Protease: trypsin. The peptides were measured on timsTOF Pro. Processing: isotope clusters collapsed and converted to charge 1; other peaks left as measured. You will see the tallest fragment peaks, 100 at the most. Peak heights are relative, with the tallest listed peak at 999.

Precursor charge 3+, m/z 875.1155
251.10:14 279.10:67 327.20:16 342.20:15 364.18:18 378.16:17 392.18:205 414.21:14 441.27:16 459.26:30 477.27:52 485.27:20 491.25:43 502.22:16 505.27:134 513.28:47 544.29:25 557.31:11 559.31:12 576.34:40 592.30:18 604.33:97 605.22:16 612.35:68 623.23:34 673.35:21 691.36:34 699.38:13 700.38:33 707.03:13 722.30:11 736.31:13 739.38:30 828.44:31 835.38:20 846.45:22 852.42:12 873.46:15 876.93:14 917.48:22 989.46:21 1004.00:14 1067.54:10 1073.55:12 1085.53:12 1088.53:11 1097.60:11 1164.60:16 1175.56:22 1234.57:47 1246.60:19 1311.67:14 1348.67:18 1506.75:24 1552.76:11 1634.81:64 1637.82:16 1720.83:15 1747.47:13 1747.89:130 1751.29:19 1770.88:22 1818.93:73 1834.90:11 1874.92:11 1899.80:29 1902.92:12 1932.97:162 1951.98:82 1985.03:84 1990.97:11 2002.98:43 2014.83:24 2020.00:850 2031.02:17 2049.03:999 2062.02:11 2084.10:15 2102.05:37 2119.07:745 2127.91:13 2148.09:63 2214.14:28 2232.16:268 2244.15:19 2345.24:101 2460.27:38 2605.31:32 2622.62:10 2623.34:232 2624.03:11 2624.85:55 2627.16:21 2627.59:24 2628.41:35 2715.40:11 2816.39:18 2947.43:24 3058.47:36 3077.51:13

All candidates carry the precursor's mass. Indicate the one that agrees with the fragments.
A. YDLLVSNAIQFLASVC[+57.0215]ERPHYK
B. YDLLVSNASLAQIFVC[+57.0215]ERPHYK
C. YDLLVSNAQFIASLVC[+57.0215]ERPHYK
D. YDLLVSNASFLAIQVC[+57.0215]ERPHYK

Option A. Matching the b and y ions to the spectrum gives 21 for A, 18 for B, 17 for C and 17 for D.

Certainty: 99%
Explained peaks: 544.29 y4 | 700.38 y5 | 989.46 y7 | 1088.53 y8 | 1175.56 y9 | 1246.60 y10 | 1506.75 y12 | 1634.81 y13 | 1747.89 y14 | 1818.93 y15 | 1932.97 y16 | 2020.00 y17 | 2119.07 y18 | 2232.16 y19 | 2345.24 y20 | 2460.27 y21 | 279.10 b2 | 392.18 b3 | 505.27 b4 | 604.33 b5 | 691.36 b6 | 2002.98 y17-NH3 | 2102.05 y18-NH3 | 2214.14 y19-H2O | 1164.60 y20-NH3(2+) | 673.35 b6-H2O | 2062.02 b18-H2O | 251.10 a2 | 364.18 a3 | 477.27 a4 | 576.34 a5 | 2623.34 prec | 342.20 internal DLL | 441.27 internal DLLV